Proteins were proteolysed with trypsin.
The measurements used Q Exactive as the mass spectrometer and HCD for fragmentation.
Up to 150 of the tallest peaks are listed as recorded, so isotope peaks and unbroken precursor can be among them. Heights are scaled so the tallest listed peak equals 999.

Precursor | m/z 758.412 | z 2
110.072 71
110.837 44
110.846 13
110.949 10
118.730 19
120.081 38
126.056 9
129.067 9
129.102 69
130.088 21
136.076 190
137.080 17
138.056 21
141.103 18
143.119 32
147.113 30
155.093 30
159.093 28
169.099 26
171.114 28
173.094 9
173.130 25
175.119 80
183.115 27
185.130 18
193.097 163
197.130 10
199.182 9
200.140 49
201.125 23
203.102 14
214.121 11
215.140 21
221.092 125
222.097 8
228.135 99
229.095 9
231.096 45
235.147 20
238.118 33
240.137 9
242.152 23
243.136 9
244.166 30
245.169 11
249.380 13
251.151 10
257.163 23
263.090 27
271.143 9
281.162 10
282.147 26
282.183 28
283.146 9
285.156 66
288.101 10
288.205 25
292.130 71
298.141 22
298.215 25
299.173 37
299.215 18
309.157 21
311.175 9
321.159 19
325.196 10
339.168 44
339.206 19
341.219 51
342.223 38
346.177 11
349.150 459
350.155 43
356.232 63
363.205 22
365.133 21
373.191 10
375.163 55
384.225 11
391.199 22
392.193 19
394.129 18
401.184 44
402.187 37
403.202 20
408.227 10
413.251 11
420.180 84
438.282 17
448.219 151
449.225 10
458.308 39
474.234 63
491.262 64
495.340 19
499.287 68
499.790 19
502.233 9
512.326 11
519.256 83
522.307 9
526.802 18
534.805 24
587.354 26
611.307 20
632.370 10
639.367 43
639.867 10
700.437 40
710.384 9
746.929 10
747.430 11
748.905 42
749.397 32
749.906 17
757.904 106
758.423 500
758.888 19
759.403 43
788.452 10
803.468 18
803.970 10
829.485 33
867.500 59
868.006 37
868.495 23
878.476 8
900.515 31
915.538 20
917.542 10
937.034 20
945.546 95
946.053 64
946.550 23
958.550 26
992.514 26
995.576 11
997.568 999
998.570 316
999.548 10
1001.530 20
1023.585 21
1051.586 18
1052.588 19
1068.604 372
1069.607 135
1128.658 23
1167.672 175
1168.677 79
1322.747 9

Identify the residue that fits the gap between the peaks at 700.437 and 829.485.
Measured gap 129.048 versus residue mass 129.043: a match to glutamate (E).

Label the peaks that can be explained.
175.119: y1 +R
288.205: y2 +I
458.308: y4 +AV
587.354: y5 +E
700.437: y6 +L
829.485: y7 +E
900.515: y8 +A
997.568: y9 +P
499.287: y9++
1068.604: y10 +A
534.805: y10++
1167.672: y11 +V
221.092: b2 +GY
349.150: b3 +Q
448.219: b4 +V
519.256: b5 +A
1051.586: y10-NH3
639.367: y12-H2O++
502.233: b5-NH3
193.097: a2
321.159: a3
491.262: a5
141.103: internal AP-CO
143.119: internal VA-CO
169.099: internal AP
171.114: internal VA
200.140: internal QV-CO
215.140: internal EL-CO
228.135: internal QV
243.136: internal EL
292.130: internal YQ
298.141: internal PAE
299.173: internal QVA
339.206: internal VAPA
391.199: internal YQV
611.307: internal PAELEA
136.076: imm. Y
137.080: imm. Y 13C
222.097: b2 13C
350.155: b3 13C
449.225: b4 13C
499.790: y9++ 13C
639.867: y12-H2O++ 13C
998.570: y9 13C
1052.588: y10-NH3 13C
1069.607: y10 13C
1168.677: y11 13C

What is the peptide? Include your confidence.
1. GYQVAPAELEAVIR, 0.99